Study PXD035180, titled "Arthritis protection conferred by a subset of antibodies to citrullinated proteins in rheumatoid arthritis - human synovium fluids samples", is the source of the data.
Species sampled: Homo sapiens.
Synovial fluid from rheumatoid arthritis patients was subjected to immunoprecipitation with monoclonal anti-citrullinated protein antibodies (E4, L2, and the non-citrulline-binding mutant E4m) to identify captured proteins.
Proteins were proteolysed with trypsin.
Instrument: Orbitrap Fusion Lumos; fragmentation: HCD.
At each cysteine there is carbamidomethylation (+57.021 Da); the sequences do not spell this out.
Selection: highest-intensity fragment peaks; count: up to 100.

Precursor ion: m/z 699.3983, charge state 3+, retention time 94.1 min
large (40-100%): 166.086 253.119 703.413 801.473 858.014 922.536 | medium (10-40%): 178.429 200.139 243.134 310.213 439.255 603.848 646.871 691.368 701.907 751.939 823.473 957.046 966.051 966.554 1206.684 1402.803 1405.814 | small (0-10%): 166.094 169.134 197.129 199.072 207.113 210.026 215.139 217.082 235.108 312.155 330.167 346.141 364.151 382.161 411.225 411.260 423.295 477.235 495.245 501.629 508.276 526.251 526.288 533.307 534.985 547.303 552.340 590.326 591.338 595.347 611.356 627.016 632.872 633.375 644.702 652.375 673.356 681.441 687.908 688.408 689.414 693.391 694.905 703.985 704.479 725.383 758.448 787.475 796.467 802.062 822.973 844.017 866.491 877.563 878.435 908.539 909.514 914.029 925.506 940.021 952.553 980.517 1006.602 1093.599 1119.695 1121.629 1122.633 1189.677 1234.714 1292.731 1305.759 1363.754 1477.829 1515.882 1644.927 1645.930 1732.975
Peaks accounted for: y1+ +F 166.086 | y2+ +S 253.119 | y3+ +E 382.161 | y4+ +L 495.245 | y6+ +PV 691.368 | b2+ +AK 200.139 | b7+ 725.383 | b10+ +LRQ 1122.633 | b11++ +G 590.326 | b12+ +L 1292.731 | b12++ 646.871 | b13+ +L 1405.814 | b13++ 703.413 | b14++ +P 751.939 | b15++ +V 801.473 | b16++ +L 858.014 | b17++ +E 922.536 | b18++ +S 966.051 | y2-H2O+ 235.108 | y3-H2O+ 364.151 | y4-H2O+ 477.235 | y6-H2O+ 673.356 | y17-H2O++ 940.021 | b8-NH3++ 411.225 | b13-NH3++ 694.905 | b17-NH3++ 914.029 | b18-H2O++ 957.046 | p-H2O+++ 693.391 | int(PV-CO) 169.134 | int(PV) 197.129 | int(ES-H2O) 199.072 | int(LE-CO) 215.139 | int(ES) 217.082 | int(LE) 243.134 | int(LPV) 310.213 | int(LES-H2O) 312.155 | int(LES) 330.167 | int(LLPV) 423.295 | int(PVLE) 439.255 | int(PALED) 526.251 | int(PVLES) 526.288 | b18++ iso1 966.554
Top hit: AKPALEDLRQGLLPVLESF (very high, 99%)
PTMs: none; Calculated monoisotopic mass: 2095.1677 Da; Precursor mass error: +2.5 ppm; Bonds covered: 11 of 18; Protein: Apolipoprotein A-I (APOA1, P02647); Protein's organism: Homo sapiens